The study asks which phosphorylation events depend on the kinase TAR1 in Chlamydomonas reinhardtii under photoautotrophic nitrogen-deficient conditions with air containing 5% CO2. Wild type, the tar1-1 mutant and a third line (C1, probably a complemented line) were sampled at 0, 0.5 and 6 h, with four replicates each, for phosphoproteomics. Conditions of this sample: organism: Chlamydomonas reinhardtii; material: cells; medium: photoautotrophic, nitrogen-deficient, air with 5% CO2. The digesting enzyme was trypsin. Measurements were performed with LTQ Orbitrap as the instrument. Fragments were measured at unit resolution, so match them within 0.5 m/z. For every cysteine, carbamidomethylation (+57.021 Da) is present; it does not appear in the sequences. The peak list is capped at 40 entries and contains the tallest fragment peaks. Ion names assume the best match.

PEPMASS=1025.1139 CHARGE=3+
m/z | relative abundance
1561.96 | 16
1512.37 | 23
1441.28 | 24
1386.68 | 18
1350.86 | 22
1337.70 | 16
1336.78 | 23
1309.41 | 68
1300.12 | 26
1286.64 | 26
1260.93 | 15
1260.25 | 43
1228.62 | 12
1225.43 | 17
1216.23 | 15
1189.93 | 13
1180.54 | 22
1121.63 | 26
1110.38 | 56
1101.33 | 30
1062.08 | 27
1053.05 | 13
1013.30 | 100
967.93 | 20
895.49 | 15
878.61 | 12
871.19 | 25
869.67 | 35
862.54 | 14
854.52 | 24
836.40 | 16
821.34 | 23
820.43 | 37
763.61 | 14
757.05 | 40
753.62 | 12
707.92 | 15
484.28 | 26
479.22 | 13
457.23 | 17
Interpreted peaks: 484.28 y(4); 1512.37 y(13); 757.05 y(13)(2+); 869.67 y(15)(2+) +PQ; 1110.38 y(21)(2+); 1189.93 y(23)(2+) +GT; 1225.43 y(24)(2+) +A; 1260.93 y(25)(2+) +A; 1309.41 y(26)(2+) +P; 457.23 b(5); 753.62 b(9); 854.52 b(10) +T; 1121.63 b(13) +PAV; 1336.78 b(16) +GGT; 1561.96 b(18) +PQ; 820.43 y(15)-98(2+); 871.19 y(16)-98(2+); 967.93 y(18)-18(2+); 1013.30 y(20)-98(2+); 1053.05 y(20)-18(2+); 1180.54 y(23)-18(2+); 1216.23 y(24)-18(2+); 1300.12 y(26)-18(2+); 836.40 b(10)-18; 1286.64 b(27)-18(2+); 1441.28 b(30)-18(2+); 1062.08 y(20)(2+) or b(23)-18(2+); 1337.70 b(16) 13C
Assignment: GQVATPAAGTPAVGGTPQPGS[Phospho]EEGS[Phospho]PQPPDR
Confidence: 0.95
Calculated mass: 3072.3227 Da
Intensity explained: 77%
Bond coverage: 10 of 30
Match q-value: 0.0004
Observed mass: 3072.320 Da